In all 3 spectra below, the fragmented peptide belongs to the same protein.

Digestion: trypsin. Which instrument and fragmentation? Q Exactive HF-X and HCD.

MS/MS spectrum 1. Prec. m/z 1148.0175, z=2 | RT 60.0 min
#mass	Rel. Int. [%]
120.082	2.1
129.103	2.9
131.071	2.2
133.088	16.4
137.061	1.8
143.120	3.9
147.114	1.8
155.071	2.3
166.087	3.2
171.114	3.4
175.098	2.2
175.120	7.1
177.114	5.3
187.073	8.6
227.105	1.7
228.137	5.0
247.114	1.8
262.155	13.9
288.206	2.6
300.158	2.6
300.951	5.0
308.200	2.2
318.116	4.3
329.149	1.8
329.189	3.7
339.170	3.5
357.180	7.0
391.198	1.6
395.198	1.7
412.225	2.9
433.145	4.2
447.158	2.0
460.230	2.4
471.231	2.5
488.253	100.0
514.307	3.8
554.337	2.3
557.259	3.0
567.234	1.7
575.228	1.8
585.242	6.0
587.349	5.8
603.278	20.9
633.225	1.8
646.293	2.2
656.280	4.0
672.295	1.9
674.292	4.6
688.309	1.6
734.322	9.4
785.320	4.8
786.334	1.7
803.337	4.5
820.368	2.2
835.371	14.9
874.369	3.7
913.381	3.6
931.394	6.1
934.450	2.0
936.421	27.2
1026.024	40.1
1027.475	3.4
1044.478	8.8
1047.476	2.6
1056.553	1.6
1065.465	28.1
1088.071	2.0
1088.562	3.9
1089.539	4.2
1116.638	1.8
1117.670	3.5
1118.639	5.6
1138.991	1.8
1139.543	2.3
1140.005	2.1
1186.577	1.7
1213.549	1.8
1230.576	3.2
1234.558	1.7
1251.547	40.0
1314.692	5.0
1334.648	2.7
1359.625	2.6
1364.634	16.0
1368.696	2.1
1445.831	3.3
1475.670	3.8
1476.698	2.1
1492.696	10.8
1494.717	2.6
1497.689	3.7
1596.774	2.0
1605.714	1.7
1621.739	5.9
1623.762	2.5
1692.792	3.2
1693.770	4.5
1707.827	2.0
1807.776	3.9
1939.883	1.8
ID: GLGEMDAEQLWETTMDPESR, probability 0.99
Ion assignments:
488.253: y4
1251.547: y10
1065.465: y9
936.421: y8
603.278: y5
1364.634: y11
835.371: y7
262.155: y2
1492.696: y12
734.322: y6
1044.478: b10
187.073: GE internal
175.120: y1
357.180: b4
931.394: b9
585.242: b6-18
1621.739: y13
228.137: b3
785.320: b8-18
674.292: b7
803.337: b8
318.116: GEM internal
433.145: GEMD internal
656.280: b7-18
1807.776: b16
143.120: a2
1475.670: y12-17
913.381: b9-18
339.170: b4-18
171.114: b2
1692.792: y14
300.158: LGE internal
471.231: y4-17
646.293: a7
447.158: EMDA internal
329.149: AEQ internal
227.105: PE internal
391.198: y3

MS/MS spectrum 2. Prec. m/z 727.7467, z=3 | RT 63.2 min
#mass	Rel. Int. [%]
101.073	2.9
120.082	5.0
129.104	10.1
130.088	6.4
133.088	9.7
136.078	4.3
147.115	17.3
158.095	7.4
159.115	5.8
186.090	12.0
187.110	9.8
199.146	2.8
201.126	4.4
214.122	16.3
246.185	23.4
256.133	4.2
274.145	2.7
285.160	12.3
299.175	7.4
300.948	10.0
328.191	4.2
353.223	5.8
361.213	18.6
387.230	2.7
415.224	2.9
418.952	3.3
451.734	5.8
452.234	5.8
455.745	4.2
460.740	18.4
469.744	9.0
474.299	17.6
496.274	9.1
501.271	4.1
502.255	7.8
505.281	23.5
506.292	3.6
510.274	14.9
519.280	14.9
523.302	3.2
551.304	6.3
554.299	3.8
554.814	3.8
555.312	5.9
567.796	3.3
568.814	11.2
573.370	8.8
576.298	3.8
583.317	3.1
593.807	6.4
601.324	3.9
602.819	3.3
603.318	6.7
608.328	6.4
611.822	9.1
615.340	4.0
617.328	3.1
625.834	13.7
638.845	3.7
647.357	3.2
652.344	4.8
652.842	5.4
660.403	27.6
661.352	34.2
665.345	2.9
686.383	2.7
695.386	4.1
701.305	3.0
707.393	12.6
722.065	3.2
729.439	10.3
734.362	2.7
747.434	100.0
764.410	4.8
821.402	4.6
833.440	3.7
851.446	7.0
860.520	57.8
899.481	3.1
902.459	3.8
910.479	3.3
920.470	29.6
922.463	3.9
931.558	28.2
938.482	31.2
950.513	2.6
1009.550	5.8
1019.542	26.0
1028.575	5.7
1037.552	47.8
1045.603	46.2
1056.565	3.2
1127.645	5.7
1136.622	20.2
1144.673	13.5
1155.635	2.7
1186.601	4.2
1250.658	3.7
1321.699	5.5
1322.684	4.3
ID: VSGGLHGVGSSVVNALSSVLDVK, probability 0.99
Ion assignments:
747.434: y7
860.520: y8
1037.552: b12
1045.603: y10
661.352: b15^2+
938.482: b11
920.470: b11-18
931.558: y9
660.403: y6
1019.542: b12-18
246.185: y2
1136.622: b13
361.213: y3
460.740: b11-18^2+
474.299: y4
147.115: y1
214.122: VN internal
510.274: b12-18^2+
519.280: b12^2+
625.834: b14^2+
1144.673: y11
707.393: b8
285.160: VNA internal
186.090: NA internal
568.814: b13^2+
129.104: y1-18
187.110: b2
469.744: b11^2+
573.370: y5
299.175: NAL internal
158.095: NA-28 internal
851.446: b10
608.328: b7
130.088: y1-17
551.304: b6
1009.550: b22-17^2+
159.115: a2
1028.575: y10-17
1127.645: y11-17
1321.699: b15
652.842: b15-17^2+
652.344: b15-18^2+
764.410: b9
201.126: LS internal
328.191: VLD internal
256.133: SSV-18 internal
833.440: b10-18
1250.658: b14
523.302: y10^2+
722.065: prec-17^3+
617.328: b14-17^2+
415.224: SVLD internal
199.146: VV internal
274.145: SSV internal
387.230: LSSV internal

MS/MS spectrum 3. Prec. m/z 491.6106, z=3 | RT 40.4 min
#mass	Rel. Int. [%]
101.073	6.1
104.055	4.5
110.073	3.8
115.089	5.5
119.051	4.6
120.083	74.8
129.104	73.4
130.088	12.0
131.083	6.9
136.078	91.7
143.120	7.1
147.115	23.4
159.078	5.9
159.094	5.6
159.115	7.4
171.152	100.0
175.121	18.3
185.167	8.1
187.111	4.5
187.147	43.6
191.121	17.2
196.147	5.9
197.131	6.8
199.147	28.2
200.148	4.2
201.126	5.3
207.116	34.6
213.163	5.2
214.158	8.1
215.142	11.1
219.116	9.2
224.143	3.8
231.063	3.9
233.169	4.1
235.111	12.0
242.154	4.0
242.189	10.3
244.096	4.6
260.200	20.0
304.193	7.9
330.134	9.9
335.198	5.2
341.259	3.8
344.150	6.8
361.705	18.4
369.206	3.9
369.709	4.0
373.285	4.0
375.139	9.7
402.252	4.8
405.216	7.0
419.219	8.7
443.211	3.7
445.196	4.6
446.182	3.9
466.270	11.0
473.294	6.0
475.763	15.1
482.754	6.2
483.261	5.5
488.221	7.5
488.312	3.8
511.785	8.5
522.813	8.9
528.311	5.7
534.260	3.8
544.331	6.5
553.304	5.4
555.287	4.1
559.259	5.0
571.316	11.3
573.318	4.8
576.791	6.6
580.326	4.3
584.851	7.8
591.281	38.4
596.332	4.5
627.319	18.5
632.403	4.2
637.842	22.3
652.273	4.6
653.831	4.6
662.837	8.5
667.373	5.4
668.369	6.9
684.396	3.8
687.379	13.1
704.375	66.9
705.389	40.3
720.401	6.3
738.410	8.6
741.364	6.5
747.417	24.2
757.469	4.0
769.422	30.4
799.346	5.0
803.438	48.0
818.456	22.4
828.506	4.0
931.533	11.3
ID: VVDDLKVIGETER, probability 0.99
Ion assignments:
171.152: a2
803.438: y7
591.281: y5
199.147: b2
637.842: y11^2+
175.121: y1
687.379: y12^2+
931.533: y8
466.270: y8^2+
330.134: VDD internal
522.813: y9^2+
405.216: y3
344.150: DDL internal
580.326: y10^2+
200.148: b2 13C
341.259: LKV internal
534.260: y4

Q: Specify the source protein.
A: DNA gyrase subunit B (gyrB, A0AAW8RA03, Carnobacterium divergens).

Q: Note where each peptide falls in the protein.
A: VSGGLHGVGSSVVNALSSVLDVK (120-142), VVDDLKVIGETER (159-171), GLGEMDAEQLWETTMDPESR (582-601).

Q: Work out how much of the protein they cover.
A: Coverage 9% (56/645 residues).